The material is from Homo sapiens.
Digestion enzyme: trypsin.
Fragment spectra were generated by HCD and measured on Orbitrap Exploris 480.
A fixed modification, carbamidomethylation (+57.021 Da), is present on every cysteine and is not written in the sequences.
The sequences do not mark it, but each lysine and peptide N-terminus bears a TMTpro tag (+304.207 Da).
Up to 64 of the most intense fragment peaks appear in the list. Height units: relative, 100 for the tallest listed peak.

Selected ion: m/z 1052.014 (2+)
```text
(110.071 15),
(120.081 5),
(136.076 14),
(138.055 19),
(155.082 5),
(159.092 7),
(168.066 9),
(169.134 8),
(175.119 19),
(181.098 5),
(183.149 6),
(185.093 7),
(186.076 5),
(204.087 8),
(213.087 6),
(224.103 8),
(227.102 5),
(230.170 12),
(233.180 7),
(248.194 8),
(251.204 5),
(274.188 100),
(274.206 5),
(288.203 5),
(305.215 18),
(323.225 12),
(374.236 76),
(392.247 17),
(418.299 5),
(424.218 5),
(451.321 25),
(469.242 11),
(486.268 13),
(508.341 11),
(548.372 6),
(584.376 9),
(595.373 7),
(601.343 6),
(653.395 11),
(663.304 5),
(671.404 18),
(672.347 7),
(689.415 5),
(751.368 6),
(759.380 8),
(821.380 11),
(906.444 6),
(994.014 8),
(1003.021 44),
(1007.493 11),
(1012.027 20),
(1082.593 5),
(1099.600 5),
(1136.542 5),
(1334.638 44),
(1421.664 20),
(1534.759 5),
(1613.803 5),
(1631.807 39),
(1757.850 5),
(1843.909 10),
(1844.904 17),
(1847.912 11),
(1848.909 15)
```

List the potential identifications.
S[Phospho]PLSPTETFSWPDVR
Match probability: 99%

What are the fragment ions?
* 120.081 = immonium F
* 159.092 = immonium W
* 175.119 = y1
* 185.093 = int SP
* 213.087 = int PD
* 274.188 = y2
* 305.215 = cleaved tag
* 469.242 = y4-NH3
* 486.268 = y4
* 584.376 = b3-H3PO4
* 671.404 = b4-H3PO4
* 672.347 = y5
* 751.368 = b4-H2O
* 759.380 = y6
* 906.444 = y7
* 1003.021 = parent-H3PO4 2+
* 1007.493 = y8
* 1099.600 = b8-H3PO4
* 1136.542 = y9
* 1334.638 = y11
* 1421.664 = y12
* 1534.759 = y13
* 1613.803 = y14-H2O
* 1631.807 = y14